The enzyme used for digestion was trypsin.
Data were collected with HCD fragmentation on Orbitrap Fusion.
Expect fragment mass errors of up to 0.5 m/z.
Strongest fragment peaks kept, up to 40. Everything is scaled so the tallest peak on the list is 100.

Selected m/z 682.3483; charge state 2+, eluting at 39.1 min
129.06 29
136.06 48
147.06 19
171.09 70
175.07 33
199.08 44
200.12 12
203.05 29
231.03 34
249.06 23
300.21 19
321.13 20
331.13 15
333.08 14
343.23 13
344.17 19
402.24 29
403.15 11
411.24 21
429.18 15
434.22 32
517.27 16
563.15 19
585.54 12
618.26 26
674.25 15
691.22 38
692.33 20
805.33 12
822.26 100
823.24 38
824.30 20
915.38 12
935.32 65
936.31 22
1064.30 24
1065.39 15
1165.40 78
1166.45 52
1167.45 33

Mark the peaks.
y1 +R 175.07, y3 +GT 333.08, y4 +T 434.22, y5 +E 563.15, y6 +Q 691.22, y7 +M 822.26, y8 +I 935.32, y9 +E 1064.30, y10 +T 1165.40, b2 +VV 199.08, b3 +T 300.21, b4 +E 429.18, y7-NH3 805.33, b4-H2O 411.24, a2 171.09, y6 isotope 692.33, y7 isotope 823.24, y8 isotope 936.31, y9 isotope 1065.39, y10 isotope 1166.45

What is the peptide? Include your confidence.
VVTEIMQETGTR [99%]

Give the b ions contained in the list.
b2, b3 and b4.

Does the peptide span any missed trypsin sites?
None were missed.

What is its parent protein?
Vigilin (hdlbp.S, A0A1L8G4G8), residues 243 to 254; it is shared, with other genes numbering 1.